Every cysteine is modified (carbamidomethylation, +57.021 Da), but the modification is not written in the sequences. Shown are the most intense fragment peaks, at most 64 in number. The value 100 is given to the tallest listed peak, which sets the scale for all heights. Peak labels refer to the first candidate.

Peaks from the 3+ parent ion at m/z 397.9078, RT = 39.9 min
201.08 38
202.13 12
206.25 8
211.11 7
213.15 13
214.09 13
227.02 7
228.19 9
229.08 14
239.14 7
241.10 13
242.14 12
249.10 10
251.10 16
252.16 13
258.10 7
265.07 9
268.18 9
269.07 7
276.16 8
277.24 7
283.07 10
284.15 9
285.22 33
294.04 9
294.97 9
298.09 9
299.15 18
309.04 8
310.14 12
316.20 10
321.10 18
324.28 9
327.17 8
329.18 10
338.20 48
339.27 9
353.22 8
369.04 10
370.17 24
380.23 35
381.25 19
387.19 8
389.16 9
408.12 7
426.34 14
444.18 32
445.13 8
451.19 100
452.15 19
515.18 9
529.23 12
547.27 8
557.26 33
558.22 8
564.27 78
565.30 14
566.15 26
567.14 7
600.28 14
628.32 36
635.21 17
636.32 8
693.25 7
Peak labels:
y2: 338.20
y3: 451.19
y4: 564.27
b3: 329.18
b4: 444.18
b5: 557.26
b6: 628.32
y2-NH3: 321.10
y4-NH3: 547.27
b4 isotope: 445.13
y3 isotope: 452.15
b5 isotope: 558.22
y4 isotope: 565.30
Rank 1: KLSDIAILYR
Confidence: 99%
Close rivals: -
Mods: none | Molecular formula: C55H94N14O15 | Monoisotopic mass: 1190.7023 Da | Mass error: -0.6 ppm | Explained intensity: 40% | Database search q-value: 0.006 | Observed mass: 1190.702 Da

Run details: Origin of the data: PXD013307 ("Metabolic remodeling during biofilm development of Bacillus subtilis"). Origin (species): Bacillus subtilis subsp. subtilis NCIB 3610 = ATCC 6051 = DSM 10. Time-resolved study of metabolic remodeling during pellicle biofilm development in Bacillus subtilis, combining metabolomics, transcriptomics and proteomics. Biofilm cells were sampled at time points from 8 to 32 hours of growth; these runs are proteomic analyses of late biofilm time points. The sample: strain: NCIB 3610; material: pellicle biofilm cells; time: 32 h. Protease: trypsin. Ions fragmented via HCD. MS2 resolution: low (0.5 m/z tolerance).